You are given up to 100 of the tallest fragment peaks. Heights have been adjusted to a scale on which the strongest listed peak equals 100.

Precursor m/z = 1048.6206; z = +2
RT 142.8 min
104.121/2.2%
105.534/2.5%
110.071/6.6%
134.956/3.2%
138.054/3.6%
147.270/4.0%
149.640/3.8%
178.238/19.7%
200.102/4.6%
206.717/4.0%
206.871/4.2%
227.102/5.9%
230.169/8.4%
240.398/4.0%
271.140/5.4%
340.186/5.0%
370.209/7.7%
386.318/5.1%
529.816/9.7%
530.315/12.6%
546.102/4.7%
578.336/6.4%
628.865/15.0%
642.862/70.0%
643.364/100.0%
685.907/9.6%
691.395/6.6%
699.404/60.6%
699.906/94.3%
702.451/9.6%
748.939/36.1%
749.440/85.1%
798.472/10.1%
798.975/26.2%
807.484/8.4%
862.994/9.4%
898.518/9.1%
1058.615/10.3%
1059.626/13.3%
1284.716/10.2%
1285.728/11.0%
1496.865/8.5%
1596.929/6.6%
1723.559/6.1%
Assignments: 702.451: b2 | 1058.615: b5 | 1284.716: b7 | 642.862: b7 2+ | 699.404: b8 2+ | 1496.865: b9 | 748.939: b9 2+ | 798.472: b10 2+ | 271.140: QAA internal | 340.186: PEI internal | 370.209: VQAA internal | 230.169: cleaved tag | 643.364: b7 2+ iso1 | 699.906: b8 2+ iso1 | 1059.626: b5 iso1 | 1285.728: b7 iso1
Candidate peptides: {"[TMT6plex]-K[TMT6plex]DIENPEIVVQAAVL": "fairly confident, 90%"}
Modified residues: a TMT 6/10/11-plex tag on the N-terminus and a TMT 6/10/11-plex tag on K1 | Chemical formula: C89[13C]8H164N20[15N]2O28 | Explained intensity: 61% | Bonds covered: 6 of 14 | Source protein: Pyridoxal kinase (PDXK, A0ABI7XNQ4) | Species: Felis catus | Observed mass: 2095.227 Da

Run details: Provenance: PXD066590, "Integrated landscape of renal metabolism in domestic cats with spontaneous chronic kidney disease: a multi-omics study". Origin (species): Felis catus. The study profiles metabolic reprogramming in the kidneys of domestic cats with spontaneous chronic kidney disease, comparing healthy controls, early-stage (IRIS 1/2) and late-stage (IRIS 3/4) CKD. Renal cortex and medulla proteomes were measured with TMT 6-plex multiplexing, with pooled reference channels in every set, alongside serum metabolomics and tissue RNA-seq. Experimental condition: material: kidney cortex. Protease used: trypsin. Instrument for these spectra: Orbitrap Fusion Lumos.